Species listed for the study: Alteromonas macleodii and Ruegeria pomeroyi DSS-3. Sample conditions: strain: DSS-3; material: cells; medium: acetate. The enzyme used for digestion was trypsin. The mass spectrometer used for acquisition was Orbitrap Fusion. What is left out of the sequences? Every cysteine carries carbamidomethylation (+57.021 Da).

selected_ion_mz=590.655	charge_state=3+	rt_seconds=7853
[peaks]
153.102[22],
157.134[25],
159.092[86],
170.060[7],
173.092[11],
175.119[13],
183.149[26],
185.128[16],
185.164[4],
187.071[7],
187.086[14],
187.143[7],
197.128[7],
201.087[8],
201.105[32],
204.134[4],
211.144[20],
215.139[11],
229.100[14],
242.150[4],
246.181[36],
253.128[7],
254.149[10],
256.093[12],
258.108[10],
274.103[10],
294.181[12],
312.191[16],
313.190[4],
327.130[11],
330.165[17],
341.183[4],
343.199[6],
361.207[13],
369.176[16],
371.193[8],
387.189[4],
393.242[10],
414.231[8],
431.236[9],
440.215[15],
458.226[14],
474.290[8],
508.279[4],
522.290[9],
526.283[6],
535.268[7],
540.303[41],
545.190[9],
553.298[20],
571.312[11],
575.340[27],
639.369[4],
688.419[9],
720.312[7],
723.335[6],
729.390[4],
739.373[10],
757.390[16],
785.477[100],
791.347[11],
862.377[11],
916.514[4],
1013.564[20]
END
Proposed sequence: LADGTLWPMPITLDVK
Est. probability: 99%
Mods: none | Elemental formula: C82H132N18O23S | Intensity explained: 74% | Backbone bonds with an ion: 11 of 15 | From protein: Adenylyl-sulfate kinase (sat, Q5LV02) | Position in protein: 72-87 | Taxon: Ruegeria pomeroyi | Stretches of unproven order: L1-A2, D3-T5, V15-K16
Marked peaks: 246.181 is y2, 361.207 is y3, 474.290 is y4, 575.340 is y5, 688.419 is y6, 785.477 is y7, 393.242 is y7 2+, 916.514 is y8, 1013.564 is y9, 185.128 is b2, 458.226 is b5, 571.312 is b6, 757.390 is b7, 343.199 is y3-H2O, 440.215 is b5-H2O, 553.298 is b6-H2O, 739.373 is b7-H2O, 157.134 is a2, 729.390 is a7, 183.149 is PI-CO internal, 187.071 is AD internal, 187.143 is TL-CO internal, 197.128 is TL-H2O internal, 201.105 is PM-CO internal, 211.144 is PI internal, 215.139 is TL internal, 229.100 is PM internal, 256.093 is DGT-H2O internal, 274.103 is DGT internal, 294.181 is PIT-H2O internal, 312.191 is PIT internal, 330.165 is TLD internal, 387.189 is DGTL internal, 540.303 is PITLD internal, 639.369 is PITLDV internal, 159.092 is W immonium